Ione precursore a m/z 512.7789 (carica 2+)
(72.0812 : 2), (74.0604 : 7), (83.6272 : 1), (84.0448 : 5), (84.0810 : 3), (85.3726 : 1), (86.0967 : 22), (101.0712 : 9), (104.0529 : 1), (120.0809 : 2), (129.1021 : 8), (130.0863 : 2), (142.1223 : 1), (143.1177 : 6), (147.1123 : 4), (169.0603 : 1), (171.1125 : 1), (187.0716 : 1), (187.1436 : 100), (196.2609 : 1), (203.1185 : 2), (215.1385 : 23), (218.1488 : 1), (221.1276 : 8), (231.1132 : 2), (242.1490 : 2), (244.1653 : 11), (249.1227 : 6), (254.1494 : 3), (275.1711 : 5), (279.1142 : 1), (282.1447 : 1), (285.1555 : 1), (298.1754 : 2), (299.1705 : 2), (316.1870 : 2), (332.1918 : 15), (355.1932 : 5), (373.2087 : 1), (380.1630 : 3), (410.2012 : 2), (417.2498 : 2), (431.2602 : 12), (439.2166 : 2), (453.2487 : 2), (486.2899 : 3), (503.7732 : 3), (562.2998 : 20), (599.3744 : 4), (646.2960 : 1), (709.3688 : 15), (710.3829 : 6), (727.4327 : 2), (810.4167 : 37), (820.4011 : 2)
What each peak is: y_1 +K (147.1123), y_2 +A (218.1488), y_3 +G (275.1711), y_4 +G (332.1918), y_5 +V (431.2602), y_6 +M (562.2998), y_7 +F (709.3688), y_8 +T (810.4167), b_2 +TL (215.1385), b_3 +T (316.1870), y_1-18 (129.1021), y_1-17 (130.0863), y_9-18(2+) (453.2487), b_3-18 (298.1754), a_1 (74.0604), a_2 (187.1436), precursor-18(2+) (503.7732), internal TF-28 (221.1276), internal TF-18 (231.1132), internal TF (249.1227), internal FM (279.1142), internal VGGA (285.1555), internal TFM (380.1630), imm V (72.0812), imm K-17 (84.0810), imm L/I (86.0967), imm M (104.0529), imm F (120.0809)
Best hit: TLTFMVGGAK
Estimated probability: 99%
Elemental formula: C46H77N11O13S; Precursor error: +0.9 ppm; Intensity explained: 80%; Cleavages seen: 8 of 9; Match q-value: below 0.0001; Protein: 3-hydroxyisobutyrate dehydrogenase (BATR1942_02815, A0ABM5LUM6); Position in protein: 132-141; Protein's organism: Bacillus atrophaeus; Precursor neutral mass: 1023.543 Da; Order not shown by the fragments: T1-L2

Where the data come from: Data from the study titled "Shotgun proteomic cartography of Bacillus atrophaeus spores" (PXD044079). The sample analysed here came from Bacillus atrophaeus ATCC 9372. Experimental condition: strain: ATCC 9372; material: spores; extract: SDS-PAGE single band, trypsin digest. The digesting enzyme was trypsin. Instrument used: Q Exactive HF.